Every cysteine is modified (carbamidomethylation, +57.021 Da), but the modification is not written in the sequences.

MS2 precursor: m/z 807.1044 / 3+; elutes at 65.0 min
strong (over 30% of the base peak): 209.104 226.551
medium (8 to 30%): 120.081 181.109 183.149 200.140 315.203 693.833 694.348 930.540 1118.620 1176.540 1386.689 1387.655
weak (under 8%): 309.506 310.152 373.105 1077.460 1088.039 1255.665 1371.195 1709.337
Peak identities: imm(F) = 120.081, a2 = 181.109, y2-H2O = 200.140, b2 = 209.104, b3 = 310.152, y3 = 315.203, b7 = 694.348, y10 = 930.540, y12 = 1118.620, y13 = 1255.665
Potential peptides:
1. HATVGDLPIFIHTSGTGVISTPAK - 90%
Calculated mass: 2418.2907 Da | Mass error: +0.3 ppm | Matched intensity: 40% | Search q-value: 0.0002 | Protein: NAD-binding protein (FOMPIDRAFT_78996, S8DTM9) | Protein positions: 100-123 | Stretches of unproven order: H1-A2, V4-L7, P8-I11, T13-S14, G15-T21, P22-K24

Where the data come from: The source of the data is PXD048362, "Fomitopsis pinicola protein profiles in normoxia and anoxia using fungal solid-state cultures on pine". Species: Fomitopsis pinicola. Enzyme used for proteolysis: trypsin. MS instrument: Orbitrap Exploris 480.